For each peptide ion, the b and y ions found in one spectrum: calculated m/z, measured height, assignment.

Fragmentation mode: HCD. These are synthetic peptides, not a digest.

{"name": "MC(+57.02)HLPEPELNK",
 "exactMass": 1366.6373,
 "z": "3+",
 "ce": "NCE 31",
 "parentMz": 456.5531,
 "mass": [1076.573, 939.515, 826.430, 768.317, 729.378, 639.274, 618.806, 611.273, 600.335, 542.221, 503.282, 470.261, 433.188, 429.137, 413.719, 384.662, 374.240, 320.141, 300.671, 271.614, 261.156, 147.113, 131.081],
 "rel_int": [2.1, 7.5, 21.1, 6.1, 7.6, 10.0, 5.3, 1.6, 100.0, 63.9, 34.4, 7.3, 3.3, 71.7, 12.3, 11.2, 32.5, 34.5, 73.4, 4.1, 30.8, 61.7, 6.7],
 "annotation": ["y9", "y8", "y7", "b6", "y6", "b5", "y10^2+", "b10^2+", "y5", "b4", "y4", "y8^2+", "b7^2+", "b3", "y7^2+", "b6^2+", "y3", "b5^2+", "y5^2+", "b4^2+", "y2", "y1", "y2^2+"]}

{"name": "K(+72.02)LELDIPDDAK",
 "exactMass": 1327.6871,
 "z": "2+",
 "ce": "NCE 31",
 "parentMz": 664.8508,
 "mass": [1128.578, 1015.494, 996.525, 886.452, 881.498, 784.445, 773.368, 671.361, 658.341, 564.793, 556.334, 556.280, 545.257, 448.204, 443.250, 333.177, 314.207, 218.150, 147.113],
 "rel_int": [19.5, 57.0, 0.7, 28.4, 0.8, 0.3, 23.2, 7.5, 21.6, 1.9, 2.9, 1.5, 100.0, 3.4, 52.4, 16.7, 41.1, 18.9, 28.1],
 "annotation": ["y10", "y9", "b8", "y8", "b7", "b6", "y7", "b5", "y6", "y10^2+", "b4", "b9^2+", "y5", "y4", "b3", "y3", "b2", "y2", "y1"]}

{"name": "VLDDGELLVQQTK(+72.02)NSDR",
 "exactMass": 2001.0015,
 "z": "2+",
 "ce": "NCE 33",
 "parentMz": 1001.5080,
 "mass": [1559.802, 1502.781, 1373.738, 1260.654, 1147.570, 1048.502, 920.443, 792.385, 742.362, 691.337, 629.278, 574.289, 491.221, 443.214, 377.178, 328.187, 290.146, 213.160, 175.119],
 "rel_int": [15.3, 6.4, 42.8, 77.0, 99.2, 100.0, 36.3, 39.7, 12.3, 11.3, 17.7, 8.7, 17.0, 6.5, 10.0, 5.0, 5.5, 9.4, 55.2],
 "annotation": ["y13", "y12", "y11", "y10", "y9", "y8", "y7", "y6", "b7", "y5", "b6", "y9^2+", "y4", "b4", "y3", "b3", "y2", "b2", "y1"]}

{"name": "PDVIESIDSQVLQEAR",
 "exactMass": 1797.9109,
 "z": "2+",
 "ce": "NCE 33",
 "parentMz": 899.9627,
 "mass": [1296.668, 956.457, 754.398, 554.282, 425.239, 312.155, 213.087, 175.119],
 "rel_int": [3.6, 2.4, 15.4, 20.6, 62.5, 100.0, 2.1, 20.5],
 "annotation": ["b12", "b9", "b7", "b5", "b4", "b3", "b2", "y1"]}